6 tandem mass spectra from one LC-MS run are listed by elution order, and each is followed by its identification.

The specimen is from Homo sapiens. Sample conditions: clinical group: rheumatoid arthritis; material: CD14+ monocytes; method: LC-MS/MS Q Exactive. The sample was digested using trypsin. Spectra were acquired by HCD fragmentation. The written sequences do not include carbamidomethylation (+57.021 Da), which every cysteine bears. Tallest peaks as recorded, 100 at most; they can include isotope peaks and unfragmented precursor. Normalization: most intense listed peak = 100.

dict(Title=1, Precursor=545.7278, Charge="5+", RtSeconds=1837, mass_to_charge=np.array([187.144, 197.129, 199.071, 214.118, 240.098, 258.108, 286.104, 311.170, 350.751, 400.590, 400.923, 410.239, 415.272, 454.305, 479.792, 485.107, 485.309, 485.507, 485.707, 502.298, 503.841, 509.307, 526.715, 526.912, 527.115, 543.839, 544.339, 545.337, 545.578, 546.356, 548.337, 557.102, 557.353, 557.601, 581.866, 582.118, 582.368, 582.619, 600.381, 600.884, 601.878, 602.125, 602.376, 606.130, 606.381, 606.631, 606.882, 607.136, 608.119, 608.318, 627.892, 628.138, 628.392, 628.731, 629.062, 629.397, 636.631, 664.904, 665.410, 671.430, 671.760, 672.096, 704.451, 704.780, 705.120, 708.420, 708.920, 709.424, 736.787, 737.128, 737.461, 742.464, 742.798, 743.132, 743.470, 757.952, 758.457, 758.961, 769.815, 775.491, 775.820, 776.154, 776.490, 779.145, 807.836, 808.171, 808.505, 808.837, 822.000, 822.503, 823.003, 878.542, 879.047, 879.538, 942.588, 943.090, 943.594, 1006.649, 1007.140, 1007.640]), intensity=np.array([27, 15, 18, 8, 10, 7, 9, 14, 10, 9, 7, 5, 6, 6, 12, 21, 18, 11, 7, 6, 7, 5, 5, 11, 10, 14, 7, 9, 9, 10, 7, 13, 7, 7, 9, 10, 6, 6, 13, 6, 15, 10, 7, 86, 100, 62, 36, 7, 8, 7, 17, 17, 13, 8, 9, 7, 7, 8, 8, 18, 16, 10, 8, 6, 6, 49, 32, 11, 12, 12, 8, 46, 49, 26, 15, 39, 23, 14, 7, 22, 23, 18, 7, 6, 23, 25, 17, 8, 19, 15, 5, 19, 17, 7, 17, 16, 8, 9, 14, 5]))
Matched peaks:
- 350.751: y5^2
- 415.272: y6^2 +E
- 479.792: y7^2 +E
- 543.839: y8^2 +K
- 600.381: y9^2 +L
- 400.590: y9^3
- 664.904: y10^2 +E
- 708.420: y11^2 +S
- 757.952: y12^2 +V
- 822.000: y13^2 +K
- 548.337: y13^3
- 878.542: y14^2 +L
- 942.588: y15^2 +K
- 1006.649: y16^2 +K
- 671.430: y16^3
- 704.451: y17^3 +V
- 742.464: y18^3 +N
- 775.491: y19^3 +V
- 807.836: y20^3 +P
- 485.107: y20^5
- 199.071: b2-18
- 286.104: b3-18
- 311.170: int PVN
- 410.239: int PVNV
- 400.923: y9^3 13C
- 485.309: y20^5 13C
- 485.507: y20^5 13C2
- 485.707: y20^5 13C3
- 544.339: y8^2 13C
- 600.884: y9^2 13C
- 665.410: y10^2 13C
- 671.760: y16^3 13C
- 672.096: y16^3 13C2
- 704.780: y17^3 13C
- 705.120: y17^3 13C2
- 708.920: y11^2 13C
- 709.424: y11^2 13C2
- 742.798: y18^3 13C
- 743.132: y18^3 13C2
- 743.470: y18^3 13C3
- 758.457: y12^2 13C
- 758.961: y12^2 13C2
- 775.820: y19^3 13C
- 776.154: y19^3 13C2
- 776.490: y19^3 13C3
- 808.171: y20^3 13C
- 808.505: y20^3 13C2
- 808.837: y20^3 13C3
- 822.503: y13^2 13C
- 823.003: y13^2 13C2
- 879.047: y14^2 13C
- 943.090: y15^2 13C
- 943.594: y15^2 13C2
Sequence: [+42.0106]-SSSPVNVKKLKVSELKEELKKRR
Est. probability: 0.99
Molecular formula: C119H214N36O36; Theoretical neutral mass: 2723.6021 Da; Intensity explained: 55%; Stretches of unproven order: S1-S3, L19-R23

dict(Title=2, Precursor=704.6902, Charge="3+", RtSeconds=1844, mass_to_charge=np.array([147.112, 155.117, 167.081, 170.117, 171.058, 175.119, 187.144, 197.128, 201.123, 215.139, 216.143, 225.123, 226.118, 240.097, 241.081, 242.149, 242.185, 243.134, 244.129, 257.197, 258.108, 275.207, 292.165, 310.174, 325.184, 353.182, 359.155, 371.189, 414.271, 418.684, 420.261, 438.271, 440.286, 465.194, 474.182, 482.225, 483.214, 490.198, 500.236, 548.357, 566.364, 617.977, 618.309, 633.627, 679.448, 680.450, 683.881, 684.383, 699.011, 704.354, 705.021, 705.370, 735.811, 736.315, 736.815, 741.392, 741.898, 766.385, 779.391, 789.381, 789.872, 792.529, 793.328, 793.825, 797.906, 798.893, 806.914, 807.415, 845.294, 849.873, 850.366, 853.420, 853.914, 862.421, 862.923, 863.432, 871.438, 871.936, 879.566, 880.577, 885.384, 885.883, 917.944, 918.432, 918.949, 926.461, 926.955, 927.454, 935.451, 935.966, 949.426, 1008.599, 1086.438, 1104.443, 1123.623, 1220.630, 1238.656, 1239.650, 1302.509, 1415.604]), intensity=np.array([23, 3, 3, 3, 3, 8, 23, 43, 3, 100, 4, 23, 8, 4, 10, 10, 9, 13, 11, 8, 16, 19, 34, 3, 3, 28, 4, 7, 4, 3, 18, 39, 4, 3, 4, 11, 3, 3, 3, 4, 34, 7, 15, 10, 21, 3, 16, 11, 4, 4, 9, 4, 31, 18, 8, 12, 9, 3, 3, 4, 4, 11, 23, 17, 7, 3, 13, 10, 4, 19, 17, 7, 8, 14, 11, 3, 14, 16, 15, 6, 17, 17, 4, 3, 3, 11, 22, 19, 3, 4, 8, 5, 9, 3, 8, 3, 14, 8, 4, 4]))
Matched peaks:
- 147.112: y1 +K
- 275.207: y2 +K
- 438.271: y3 +Y
- 566.364: y4 +K
- 679.448: y5 +I
- 792.529: y6 +L
- 879.566: y7 +S
- 440.286: y7^2
- 1008.599: y8 +E
- 1123.623: y9 +D
- 1238.656: y10 +D
- 683.881: y11^2 +K
- 741.392: y12^2 +D
- 806.914: y13^2 +M
- 871.438: y14^2 +E
- 935.451: y15^2 +Q
- 243.134: b2 +EL
- 371.189: b3 +Q
- 500.236: b4 +E
- 1104.443: b9
- 257.197: y2-18
- 420.261: y3-18
- 548.357: y4-18
- 1220.630: y10-18
- 797.906: y13-18^2
- 862.421: y14-18^2
- 926.461: y15-18^2
- 926.955: y15-17^2
- 225.123: b2-18
- 353.182: b3-18
- 482.225: b4-18
- 483.214: b4-17
- 1086.438: b9-18
- 1302.509: b11-18
- 1415.604: b12-18
- 215.139: a2
- 699.011: precursor-17^3
- 201.123: int SL
- 240.097: int QE-18
- 242.149: int LQ
- 242.185: int IK
- 244.129: int DK
- 258.108: int QE
- 292.165: int KY
- 359.155: int DKD
- 474.182: int DKDD
- 490.198: int MDKD
- 216.143: a2 13C
- 680.450: y5 13C
- 684.383: y11^2 13C
- 741.898: y12^2 13C
- 807.415: y13^2 13C
- 862.923: y14-18^2 13C
- 863.432: y14-18^2 13C2
- 871.936: y14^2 13C
- 880.577: y7 13C
- 927.454: y15-17^2 13C
- 1239.650: y10 13C
Sequence: ELQEMDKDDESLIKYKK
Est. probability: 0.99
Molecular formula: C91H150N22O33S; Theoretical neutral mass: 2111.0456 Da; Intensity explained: 66%; Stretches of unproven order: E1-L2

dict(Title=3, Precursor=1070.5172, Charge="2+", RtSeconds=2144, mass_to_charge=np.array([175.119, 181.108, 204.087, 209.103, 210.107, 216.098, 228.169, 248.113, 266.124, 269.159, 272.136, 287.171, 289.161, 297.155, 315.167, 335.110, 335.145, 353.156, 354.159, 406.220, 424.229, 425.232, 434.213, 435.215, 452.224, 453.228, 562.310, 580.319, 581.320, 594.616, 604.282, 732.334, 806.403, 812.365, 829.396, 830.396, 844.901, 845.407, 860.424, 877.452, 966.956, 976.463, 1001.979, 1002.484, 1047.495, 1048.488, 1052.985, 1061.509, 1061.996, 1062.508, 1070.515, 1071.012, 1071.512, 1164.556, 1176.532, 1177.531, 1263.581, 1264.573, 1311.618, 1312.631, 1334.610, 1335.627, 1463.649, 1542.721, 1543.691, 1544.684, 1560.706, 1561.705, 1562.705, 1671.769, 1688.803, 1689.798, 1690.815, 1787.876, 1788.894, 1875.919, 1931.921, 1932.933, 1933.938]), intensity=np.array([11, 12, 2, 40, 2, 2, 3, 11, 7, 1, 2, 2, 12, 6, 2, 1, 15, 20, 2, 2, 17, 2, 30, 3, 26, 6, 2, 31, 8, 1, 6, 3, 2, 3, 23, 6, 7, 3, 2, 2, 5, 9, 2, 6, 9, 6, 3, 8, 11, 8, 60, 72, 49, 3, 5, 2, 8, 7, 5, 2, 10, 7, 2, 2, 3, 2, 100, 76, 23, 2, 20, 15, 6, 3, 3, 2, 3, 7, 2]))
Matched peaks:
- 175.119: y1 +R
- 289.161: y2 +N
- 604.282: y4 +WE
- 732.334: y6 +GA
- 829.396: y7 +P
- 976.463: y8 +F
- 1047.495: y9 +A
- 1176.532: y10 +E
- 1263.581: y11 +S
- 1334.610: y12 +A
- 1463.649: y13 +E
- 1560.706: y14 +P
- 1688.803: y15 +K
- 844.901: y15^2
- 1787.876: y16 +V
- 1931.921: y18 +GS
- 1001.979: y19^2 +A
- 209.103: b2 +HA
- 266.124: b3 +G
- 353.156: b4 +S
- 452.224: b5 +V
- 580.319: b6 +K
- 806.403: b8 +PE
- 877.452: b9 +A
- 1164.556: b12 +SEA
- 1311.618: b13 +F
- 272.136: y2-17
- 812.365: y7-17
- 1543.691: y14-17
- 1671.769: y15-17
- 248.113: b3-18
- 335.145: b4-18
- 434.213: b5-18
- 562.310: b6-18
- 860.424: b9-17
- 181.108: a2
- 424.229: a5
- 1061.509: precursor-18^2
- 1061.996: precursor-17^2
- 1070.515: precursor^2
- 216.098: int AGS
- 228.169: int VK
- 315.167: int AGSV
- 210.107: b2 13C
- 354.159: b4 13C
- 425.232: a5 13C
- 435.215: b5-18 13C
- 453.228: b5 13C
- 581.320: b6 13C
- 830.396: y7 13C
- 845.407: y15^2 13C
- 1071.012: precursor^2 13C
- 1071.512: precursor^2 13C2
- 1177.531: y10 13C
- 1312.631: b13 13C
- 1544.684: y14-17 13C
- 1561.705: y14 13C
- 1562.705: y14 13C2
- 1689.798: y15 13C
- 1690.815: y15 13C2
- 1932.933: y18 13C
- 1933.938: y18 13C2
Sequence: HAGSVKPEASEAFPGAWENR
Est. probability: 0.99
Molecular formula: C94H138N28O30; Theoretical neutral mass: 2139.0134 Da; Intensity explained: 93%; Stretches of unproven order: G15-A16, W17-E18

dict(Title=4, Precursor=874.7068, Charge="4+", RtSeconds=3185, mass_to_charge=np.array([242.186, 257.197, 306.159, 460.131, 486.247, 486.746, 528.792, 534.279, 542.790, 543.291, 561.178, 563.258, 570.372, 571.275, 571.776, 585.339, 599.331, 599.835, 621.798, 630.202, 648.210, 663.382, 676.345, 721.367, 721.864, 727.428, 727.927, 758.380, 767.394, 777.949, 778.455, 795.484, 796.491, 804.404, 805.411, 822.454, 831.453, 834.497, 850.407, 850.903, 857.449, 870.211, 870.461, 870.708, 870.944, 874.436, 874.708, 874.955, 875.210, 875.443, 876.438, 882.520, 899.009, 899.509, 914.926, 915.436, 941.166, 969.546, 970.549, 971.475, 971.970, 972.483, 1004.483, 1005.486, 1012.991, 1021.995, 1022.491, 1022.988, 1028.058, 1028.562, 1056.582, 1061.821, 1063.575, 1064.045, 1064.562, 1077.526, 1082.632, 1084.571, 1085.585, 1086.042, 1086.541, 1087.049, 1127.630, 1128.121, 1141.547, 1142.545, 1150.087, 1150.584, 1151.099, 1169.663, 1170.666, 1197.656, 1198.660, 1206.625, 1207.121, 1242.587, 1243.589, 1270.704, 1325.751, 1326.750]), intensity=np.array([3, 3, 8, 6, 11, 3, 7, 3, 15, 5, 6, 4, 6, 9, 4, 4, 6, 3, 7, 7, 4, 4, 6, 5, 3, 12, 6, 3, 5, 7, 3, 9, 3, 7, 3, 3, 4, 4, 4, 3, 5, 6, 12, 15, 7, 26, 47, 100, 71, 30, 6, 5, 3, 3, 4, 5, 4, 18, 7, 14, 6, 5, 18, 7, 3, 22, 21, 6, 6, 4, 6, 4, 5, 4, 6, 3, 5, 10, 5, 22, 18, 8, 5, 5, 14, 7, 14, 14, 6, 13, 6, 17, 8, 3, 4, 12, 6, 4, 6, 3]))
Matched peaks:
- 306.159: y2 +MR
- 563.258: y4 +QE
- 676.345: y5 +I
- 804.404: y6 +Q
- 1004.483: y8 +EA
- 1141.547: y9 +H
- 571.275: y9^2
- 1242.587: y10 +T
- 621.798: y10^2
- 721.367: y12^2 +AK
- 850.407: y14^2 +EE
- 914.926: y15^2 +E
- 1021.995: y17^2 +TL
- 1086.042: y18^2 +K
- 1150.087: y19^2 +K
- 1206.625: y20^2 +L
- 758.380: b6
- 857.449: b7 +V
- 486.247: b8^2 +N
- 1084.571: b9 +I
- 542.790: b9^2
- 1197.656: b10 +L
- 599.331: b10^2
- 1325.751: b11 +K
- 663.382: b11^2
- 727.428: b12^2 +K
- 777.949: b13^2 +T
- 834.497: b14^2 +L
- 899.009: b15^2 +E
- 1028.058: b17^2 +EE
- 1063.575: b18^2 +A
- 1127.630: b19^2 +K
- 831.453: b21^3 +TH
- 1012.991: y17-18^2
- 1077.526: y18-17^2
- 534.279: b9-17^2
- 1056.582: a9
- 1169.663: a10
- 870.211: precursor-18^4
- 870.461: precursor-17^4
- 874.708: precursor^4
- 242.186: int LK
- 257.197: int KK
- 486.746: b8^2 13C
- 543.291: b9^2 13C
- 571.776: y9^2 13C
- 599.835: b10^2 13C
- 721.864: y12^2 13C
- 727.927: b12^2 13C
- 778.455: b13^2 13C
- 805.411: y6 13C
- 850.903: y14^2 13C
- 870.708: precursor-17^4 13C
- 874.955: precursor^4 13C
- 875.210: precursor^4 13C2
- 899.509: b15^2 13C
- 915.436: y15^2 13C
- 1005.486: y8 13C
- 1022.491: y17^2 13C
- 1022.988: y17^2 13C2
- 1028.562: b17^2 13C
- 1086.541: y18^2 13C
- 1087.049: y18^2 13C2
- 1142.545: y9 13C
- 1150.584: y19^2 13C
- 1170.666: a10 13C
- 1198.660: b10 13C
- 1207.121: y20^2 13C
- 1243.589: y10 13C
- 1326.750: b11 13C
Sequence: SKREQEVNILKKTLEEEAKTHEAQIQEMR
Est. probability: 0.99
Molecular formula: C147H251N45O51S; Theoretical neutral mass: 3494.8151 Da; Intensity explained: 76%; Stretches of unproven order: S1-E6, E22-A23, Q26-E27, M28-R29

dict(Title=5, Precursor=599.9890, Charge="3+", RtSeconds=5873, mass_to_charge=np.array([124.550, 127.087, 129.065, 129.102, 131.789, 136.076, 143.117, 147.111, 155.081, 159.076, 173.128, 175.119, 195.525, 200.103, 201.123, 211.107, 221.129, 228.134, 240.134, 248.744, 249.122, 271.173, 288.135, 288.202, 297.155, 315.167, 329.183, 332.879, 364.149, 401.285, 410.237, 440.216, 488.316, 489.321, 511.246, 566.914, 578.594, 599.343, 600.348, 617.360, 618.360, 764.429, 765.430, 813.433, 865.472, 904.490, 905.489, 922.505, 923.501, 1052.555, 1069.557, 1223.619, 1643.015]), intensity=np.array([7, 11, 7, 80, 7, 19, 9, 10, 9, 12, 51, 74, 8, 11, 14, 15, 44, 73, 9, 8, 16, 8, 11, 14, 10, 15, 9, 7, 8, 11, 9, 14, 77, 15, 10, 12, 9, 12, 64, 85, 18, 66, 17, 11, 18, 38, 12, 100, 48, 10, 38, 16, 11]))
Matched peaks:
- 175.119: y1 +R
- 288.202: y2 +L
- 401.285: y3 +I
- 488.316: y4 +S
- 617.360: y5 +E
- 764.429: y6 +F
- 865.472: y7 +T
- 922.505: y8 +G
- 1069.557: y9 +F
- 228.134: b2 +VQ
- 315.167: b3 +S
- 271.173: y2-17
- 904.490: y8-18
- 1052.555: y9-17
- 1223.619: y11-18
- 211.107: b2-17
- 297.155: b3-18
- 410.237: b4-18
- 159.076: int GT
- 173.128: int SL-28
- 200.103: int QA
- 201.123: int SL
- 221.129: int TF-28
- 249.122: int TF
- 329.183: int QSL
- 364.149: int FES
- 489.321: y4 13C
- 618.360: y5 13C
- 765.430: y6 13C
- 905.489: y8-18 13C
- 923.501: y8 13C
Sequence: VQSLQATFGTFESILR via the M+1 peak
Est. probability: 0.90
Molecular formula: C81H129N21O25; Theoretical neutral mass: 1795.9468 Da; Intensity explained: 74%; Stretches of unproven order: V1-Q2, L4-T7

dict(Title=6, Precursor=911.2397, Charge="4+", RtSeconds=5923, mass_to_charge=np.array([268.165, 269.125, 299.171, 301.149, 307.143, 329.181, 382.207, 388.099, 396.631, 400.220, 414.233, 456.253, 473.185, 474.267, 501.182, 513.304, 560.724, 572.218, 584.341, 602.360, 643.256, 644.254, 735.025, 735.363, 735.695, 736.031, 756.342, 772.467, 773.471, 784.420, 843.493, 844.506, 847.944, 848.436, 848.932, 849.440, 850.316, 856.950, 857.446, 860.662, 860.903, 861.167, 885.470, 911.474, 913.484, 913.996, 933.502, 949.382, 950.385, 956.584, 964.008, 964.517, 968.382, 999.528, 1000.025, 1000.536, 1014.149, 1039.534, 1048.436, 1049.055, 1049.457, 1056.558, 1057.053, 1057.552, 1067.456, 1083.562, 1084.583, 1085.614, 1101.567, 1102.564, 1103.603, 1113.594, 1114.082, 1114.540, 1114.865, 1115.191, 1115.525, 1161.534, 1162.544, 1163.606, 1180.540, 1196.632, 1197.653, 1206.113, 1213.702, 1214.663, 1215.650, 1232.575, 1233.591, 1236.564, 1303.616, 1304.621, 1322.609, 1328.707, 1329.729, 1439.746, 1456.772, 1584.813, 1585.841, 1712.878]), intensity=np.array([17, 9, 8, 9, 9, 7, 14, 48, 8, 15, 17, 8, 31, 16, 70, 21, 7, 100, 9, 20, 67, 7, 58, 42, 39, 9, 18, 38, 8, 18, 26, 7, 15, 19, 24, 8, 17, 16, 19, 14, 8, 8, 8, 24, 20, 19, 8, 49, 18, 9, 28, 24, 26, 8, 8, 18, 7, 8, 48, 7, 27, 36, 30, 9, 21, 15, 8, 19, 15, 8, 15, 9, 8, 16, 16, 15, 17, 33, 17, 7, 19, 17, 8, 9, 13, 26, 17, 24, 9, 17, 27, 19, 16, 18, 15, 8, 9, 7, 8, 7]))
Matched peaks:
- 474.267: y4
- 602.360: y5 +K
- 772.467: y7 +GL
- 843.493: y8 +A
- 956.584: y9 +L
- 1085.614: y10 +E
- 1213.702: y11 +Q
- 1328.707: y12 +D
- 1456.772: y13 +Q
- 1584.813: y14 +Q
- 1712.878: y15 +Q
- 856.950: y15^2
- 913.484: y16^2 +I
- 964.008: y17^2 +T
- 999.528: y18^2 +A
- 1056.558: y19^2 +N
- 1163.606: y21^2 +TL
- 414.233: b4
- 513.304: b5 +V
- 584.341: b6 +A
- 1101.567: b11
- 1214.663: b12 +L
- 329.181: y3-17
- 456.253: y4-18
- 1439.746: y13-17
- 784.420: y14-17^2
- 847.944: y15-18^2
- 848.436: y15-17^2
- 268.165: b3-18
- 1083.562: b11-18
- 1196.632: b12-18
- 1197.653: b12-17
- 299.171: int AQV
- 301.149: int TAQ
- 400.220: int TAQV
- 773.471: y7 13C
- 848.932: y15-17^2 13C
- 849.440: y15-17^2 13C2
- 857.446: y15^2 13C
- 964.517: y17^2 13C
- 1000.025: y18^2 13C
- 1057.053: y19^2 13C
- 1057.552: y19^2 13C2
- 1102.564: b11 13C
Sequence: LTAQVASLTSELTTLNATIQQQDQELAGLKQQAK via the M+1 peak
Est. probability: 0.90
Molecular formula: C155H266N44O56; Theoretical neutral mass: 3639.9319 Da; Intensity explained: 36%; Stretches of unproven order: L1-Q4, S7-E11, T14-L15, G28-L29, Q31-K34